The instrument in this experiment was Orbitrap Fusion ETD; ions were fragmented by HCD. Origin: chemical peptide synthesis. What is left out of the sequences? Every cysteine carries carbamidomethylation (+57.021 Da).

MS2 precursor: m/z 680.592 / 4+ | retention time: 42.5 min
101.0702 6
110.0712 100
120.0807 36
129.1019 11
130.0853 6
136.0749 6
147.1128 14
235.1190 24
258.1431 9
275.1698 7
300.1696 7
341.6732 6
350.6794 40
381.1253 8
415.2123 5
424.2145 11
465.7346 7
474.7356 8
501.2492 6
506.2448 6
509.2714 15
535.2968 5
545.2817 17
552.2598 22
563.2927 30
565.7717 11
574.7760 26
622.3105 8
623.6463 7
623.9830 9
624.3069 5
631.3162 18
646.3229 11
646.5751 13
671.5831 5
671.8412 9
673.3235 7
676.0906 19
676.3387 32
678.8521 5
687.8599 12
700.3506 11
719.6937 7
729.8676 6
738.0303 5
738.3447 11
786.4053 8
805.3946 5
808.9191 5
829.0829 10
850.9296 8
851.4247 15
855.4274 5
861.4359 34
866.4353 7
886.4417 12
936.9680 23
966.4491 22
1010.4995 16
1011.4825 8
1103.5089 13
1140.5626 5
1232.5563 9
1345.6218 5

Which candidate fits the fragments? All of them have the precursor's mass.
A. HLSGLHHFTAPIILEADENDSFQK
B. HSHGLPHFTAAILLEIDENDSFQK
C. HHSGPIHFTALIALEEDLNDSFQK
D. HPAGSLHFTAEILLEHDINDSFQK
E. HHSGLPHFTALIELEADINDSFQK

Option D. Ion types: b and y; matched: 7 for A, 6 for B, 9 for C, 33 for D and 9 for E.

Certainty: confident, 99%
Marked peaks: 101.0702 immonium Q; 110.0712 immonium H; 120.0807 immonium F; 129.1019 y1-H2O; 130.0853 y1-NH3; 147.1128 y1; 235.1190 b2; 258.1431 y2-NH3; 275.1698 y2; 341.6732 b7-H2O^2+; 350.6794 b7^2+; 415.2123 b8-H2O^2+; 424.2145 b8^2+; 465.7346 b9-H2O^2+; 474.7356 b9^2+; 501.2492 b10-H2O^2+; 509.2714 y4; 535.2968 a6; 545.2817 b6-H2O; 552.2598 y9^2+; 563.2927 b6; 565.7717 b11-H2O^2+; 574.7760 b11^2+; 622.3105 b12-H2O^2+; 623.6463 b17^3+; 623.9830 b17^3+ M+1; 624.3069 y5; 631.3162 b12^2+; 646.3229 y23^4+; 646.5751 y23^4+ M+1; 673.3235 y11^2+; 676.0906 precursor-H2O^4+; 676.3387 precursor-NH3^4+; 678.8521 b13-H2O^2+; 687.8599 b13^2+; 700.3506 b7; 719.6937 y18^3+; 729.8676 y12^2+; 738.3447 y6; 786.4053 y13^2+; 805.3946 y21^3+; 808.9191 b15^2+; 829.0829 y22^3+; 850.9296 y14^2+; 851.4247 y7; 861.4359 y23^3+; 886.4417 y15^2+; 936.9680 y16^2+; 966.4491 y8; 1010.4995 y17^2+; 1103.5089 y9; 1140.5626 b21-H2O^2+; 1232.5563 y10; 1345.6218 y11